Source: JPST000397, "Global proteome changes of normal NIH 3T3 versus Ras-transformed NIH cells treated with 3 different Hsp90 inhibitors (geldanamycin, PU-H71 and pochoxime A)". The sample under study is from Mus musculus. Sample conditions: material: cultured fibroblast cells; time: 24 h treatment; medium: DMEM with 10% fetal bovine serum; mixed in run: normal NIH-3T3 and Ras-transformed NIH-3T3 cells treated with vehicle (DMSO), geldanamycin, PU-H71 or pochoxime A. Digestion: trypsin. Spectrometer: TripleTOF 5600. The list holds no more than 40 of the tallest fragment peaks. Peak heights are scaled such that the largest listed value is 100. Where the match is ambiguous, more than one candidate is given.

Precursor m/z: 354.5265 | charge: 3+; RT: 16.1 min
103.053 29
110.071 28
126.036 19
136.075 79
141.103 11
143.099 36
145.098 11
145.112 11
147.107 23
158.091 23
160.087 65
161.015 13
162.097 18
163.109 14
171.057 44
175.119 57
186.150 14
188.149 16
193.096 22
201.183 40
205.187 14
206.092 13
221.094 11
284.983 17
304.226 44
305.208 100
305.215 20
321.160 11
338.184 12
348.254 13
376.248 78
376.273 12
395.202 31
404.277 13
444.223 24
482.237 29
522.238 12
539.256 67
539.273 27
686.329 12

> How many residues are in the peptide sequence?
7 residues in total.

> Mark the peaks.
175.119  y1
338.184  y2
395.202  y3
482.237  y4
539.256  y5
686.329  y6
376.248  b1
158.091  y1-NH3
321.160  y2-NH3
522.238  y5-NH3
348.254  a1
136.075  immonium Y
305.215  intact tag

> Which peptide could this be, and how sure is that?
1) [+304.2054]-AFGSGYR - confident

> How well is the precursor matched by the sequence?
The error is -3.0 ppm, given a calculated m/z of 354.5276.